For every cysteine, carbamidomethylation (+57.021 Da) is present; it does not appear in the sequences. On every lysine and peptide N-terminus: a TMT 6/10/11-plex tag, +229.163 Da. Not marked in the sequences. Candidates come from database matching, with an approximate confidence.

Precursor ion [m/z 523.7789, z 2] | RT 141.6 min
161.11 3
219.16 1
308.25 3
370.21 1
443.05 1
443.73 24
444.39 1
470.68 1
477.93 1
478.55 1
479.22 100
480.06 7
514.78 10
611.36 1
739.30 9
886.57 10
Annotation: 161.11: y2, 308.25: y3, 514.78: parent-H2O++, 611.36: b3, 739.30: b4, 886.57: b5
Interpretation: FSFQFAA, 99%
Molecular formula: C49[13C]4H72N9[15N]O12 | Precursor mass error: -0.3 ppm | Explained intensity: 21% | Bond coverage: 3 of 6 | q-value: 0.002 | Source protein: ornithine carbamoyltransferase (PAPYR_676, M4QW99) | Protein positions: 91-97

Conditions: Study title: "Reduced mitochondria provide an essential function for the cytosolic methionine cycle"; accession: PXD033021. Derived from Paratrimastix pyriformis. Sample details: material: cells; tmt channels: differential centrifugation subcellular fractions (LOPIT). Protease: trypsin. Mass spectrometer: Orbitrap Fusion. Fragmentation method: CID. Expect fragment mass errors of up to 0.5 m/z.